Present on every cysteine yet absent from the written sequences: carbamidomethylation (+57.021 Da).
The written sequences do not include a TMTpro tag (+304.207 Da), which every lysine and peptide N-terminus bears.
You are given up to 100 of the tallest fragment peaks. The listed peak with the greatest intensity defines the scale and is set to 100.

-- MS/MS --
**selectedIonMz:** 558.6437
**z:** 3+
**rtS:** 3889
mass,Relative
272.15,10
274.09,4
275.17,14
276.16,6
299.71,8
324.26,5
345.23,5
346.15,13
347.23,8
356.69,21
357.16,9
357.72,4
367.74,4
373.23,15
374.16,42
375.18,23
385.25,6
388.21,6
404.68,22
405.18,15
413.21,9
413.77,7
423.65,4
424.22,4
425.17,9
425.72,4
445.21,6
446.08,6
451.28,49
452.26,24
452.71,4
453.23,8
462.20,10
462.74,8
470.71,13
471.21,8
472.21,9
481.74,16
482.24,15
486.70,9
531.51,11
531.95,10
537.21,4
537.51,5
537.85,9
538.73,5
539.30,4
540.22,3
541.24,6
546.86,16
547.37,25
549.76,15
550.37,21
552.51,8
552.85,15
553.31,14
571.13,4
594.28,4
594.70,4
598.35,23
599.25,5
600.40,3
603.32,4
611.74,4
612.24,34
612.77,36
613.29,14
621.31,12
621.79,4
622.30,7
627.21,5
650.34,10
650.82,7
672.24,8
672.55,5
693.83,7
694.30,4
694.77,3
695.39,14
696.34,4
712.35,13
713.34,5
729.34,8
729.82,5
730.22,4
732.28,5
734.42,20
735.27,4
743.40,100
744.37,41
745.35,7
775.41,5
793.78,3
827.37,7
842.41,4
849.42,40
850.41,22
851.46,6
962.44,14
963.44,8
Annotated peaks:
451.28,y1
598.35,y2
299.71,y2++
712.35,y3
356.69,y3++
413.21,y4++
470.71,y5++
550.37,b2
621.31,b3
734.42,b4
849.42,b5
425.17,b5++
962.44,b6
481.74,b6++
612.77,b8++
695.39,y3-NH3
552.85,precursor-H2O+++
599.25,y2 isotope
696.34,y3-NH3 isotope
713.34,y3 isotope
735.27,b4 isotope
850.41,b5 isotope
963.44,b6 isotope
Likeliest peptide: MNALDLNM[Oxidation]K 99%
Modifications: oxidation on M8 | Elemental formula: C59[13C]14H126N14[15N]4O21S2 | Theoretical neutral mass: 1672.9137 Da | Matched intensity: 32% | Bonds covered: 7 of 8 | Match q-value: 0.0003 | Protein's organism: Homo sapiens | Measured neutral mass: 1672.909 Da | Residues whose order the peaks leave open: M1-N2

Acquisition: The specimen is from Homo sapiens. Conditions of this sample: strain: Ramos; material: cells; extract: streptavidin enrichment of probe-labelled proteins (protein-directed ABPP); method: TMT multiplex, MS3, Orbitrap; multiplexed conditions: DMSO or competitors FWG-1A, FWG-1B, FWG-2A, FWG-2B (50 µM, 3 h) followed by alkyne probes FWG-3A, FWG-3B, FWG-4A, FWG-4B (10 µM, 1 h); fraction: 09. Enzymatic digestion was performed using trypsin. Fragmentation used: CID. Fragments were measured at unit resolution, so match them within 0.5 m/z.